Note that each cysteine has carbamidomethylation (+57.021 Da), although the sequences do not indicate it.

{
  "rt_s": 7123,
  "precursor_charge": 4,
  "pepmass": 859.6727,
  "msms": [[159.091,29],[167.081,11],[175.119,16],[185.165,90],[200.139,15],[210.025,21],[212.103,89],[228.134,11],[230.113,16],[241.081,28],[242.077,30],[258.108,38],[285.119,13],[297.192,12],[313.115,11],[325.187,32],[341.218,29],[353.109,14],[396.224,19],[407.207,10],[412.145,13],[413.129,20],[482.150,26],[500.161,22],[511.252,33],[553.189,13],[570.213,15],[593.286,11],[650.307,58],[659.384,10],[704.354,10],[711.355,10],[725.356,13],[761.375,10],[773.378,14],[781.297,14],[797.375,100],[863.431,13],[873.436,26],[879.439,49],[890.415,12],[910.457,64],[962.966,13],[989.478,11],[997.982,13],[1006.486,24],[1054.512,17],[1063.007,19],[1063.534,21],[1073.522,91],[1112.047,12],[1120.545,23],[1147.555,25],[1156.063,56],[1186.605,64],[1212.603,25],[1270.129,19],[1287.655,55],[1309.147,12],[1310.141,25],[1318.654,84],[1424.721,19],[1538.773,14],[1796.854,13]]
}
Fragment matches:
y_1 +R	175.119
y_3 +MT	407.207
y_4 +W	593.286
y_5 +G	650.307
y_6 +F	797.375
y_7 +I	910.457
y_8 +Y	1073.522
y_9 +L	1186.605
y_10 +T	1287.655
y_11 +H	1424.721
y_14 +EEN	1796.854
y_15^2 +K	962.966
y_16^2 +S	1006.486
y_18^2 +DL	1120.545
y_19^2 +A	1156.063
y_20^2 +I	1212.603
b_3 +VLQ	341.218
y_12-17^2	761.375
y_14-17^2	890.415
y_16-17^2	997.982
y_17-17^2	1054.512
y_19-17^2	1147.555
y_22-18^2	1309.147
a_2	185.165
internal NI-28	200.139
internal PN	212.103
internal NI	228.134
internal QE-28	230.113
internal QE	258.108
internal PNI	325.187
internal APNI	396.224
internal PNIAD	511.252
Imm-W	159.091
Matches:
1. VLQEGDSAPNIADLSKEENHTLYIFGWMTR via the M+1 peak, probability 55%
2. VLQEGDSAPN(deam)IADLSKEENHTLYIFGWMTR, probability 35%
The extra dalton could be deamidation or an isotope peak.
From protein: Protein LEG1 homolog (LOC106571352, A0A1S3M9N9)
Protein positions: 274-303
Precursor neutral mass: 3434.662 Da (M+1 peak)

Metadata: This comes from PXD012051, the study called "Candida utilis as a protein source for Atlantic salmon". The sample analysed here came from Salmo salar. Sample conditions: material: blood plasma. Cleaved with trypsin. Acquisition was done on Q Exactive.